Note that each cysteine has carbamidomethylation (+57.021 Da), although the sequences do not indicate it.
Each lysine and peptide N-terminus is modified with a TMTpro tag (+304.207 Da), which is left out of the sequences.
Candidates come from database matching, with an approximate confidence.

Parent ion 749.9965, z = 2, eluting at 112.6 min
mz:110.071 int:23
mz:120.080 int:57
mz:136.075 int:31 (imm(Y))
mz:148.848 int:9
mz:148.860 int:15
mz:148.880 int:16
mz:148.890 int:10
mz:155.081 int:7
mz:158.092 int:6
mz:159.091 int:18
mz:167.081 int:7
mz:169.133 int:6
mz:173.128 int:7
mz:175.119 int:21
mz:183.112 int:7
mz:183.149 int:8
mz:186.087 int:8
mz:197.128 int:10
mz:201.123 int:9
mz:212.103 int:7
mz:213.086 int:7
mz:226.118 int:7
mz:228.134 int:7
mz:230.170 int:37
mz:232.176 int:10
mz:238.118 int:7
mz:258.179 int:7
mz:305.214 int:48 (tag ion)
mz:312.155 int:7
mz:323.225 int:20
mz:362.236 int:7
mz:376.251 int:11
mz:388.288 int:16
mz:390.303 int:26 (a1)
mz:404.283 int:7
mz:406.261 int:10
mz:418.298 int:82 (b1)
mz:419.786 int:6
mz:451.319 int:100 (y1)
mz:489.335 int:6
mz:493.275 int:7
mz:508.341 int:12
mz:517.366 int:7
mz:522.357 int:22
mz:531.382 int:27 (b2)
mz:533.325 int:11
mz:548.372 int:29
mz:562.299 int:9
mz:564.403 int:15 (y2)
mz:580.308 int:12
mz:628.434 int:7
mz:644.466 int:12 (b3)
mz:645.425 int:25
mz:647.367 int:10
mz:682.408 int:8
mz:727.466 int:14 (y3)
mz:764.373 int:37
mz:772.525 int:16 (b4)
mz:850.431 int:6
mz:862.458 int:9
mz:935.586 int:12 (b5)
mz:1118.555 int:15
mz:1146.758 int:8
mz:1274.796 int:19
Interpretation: LLLQYLK [0.65]; or ILLQYLK [0.35]
Mass alone cannot separate the I and L versions.

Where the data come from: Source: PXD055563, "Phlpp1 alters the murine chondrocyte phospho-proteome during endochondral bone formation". The sample was prepared from Mus musculus. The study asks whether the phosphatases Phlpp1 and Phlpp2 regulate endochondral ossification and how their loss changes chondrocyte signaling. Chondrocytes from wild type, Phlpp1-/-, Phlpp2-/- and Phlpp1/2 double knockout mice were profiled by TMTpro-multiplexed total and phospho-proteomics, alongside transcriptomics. Sample details: material: chondrocytes; extract: total protein (unenriched); fraction: 07. Cleavage enzyme: trypsin. Instrument = Orbitrap Fusion Lumos.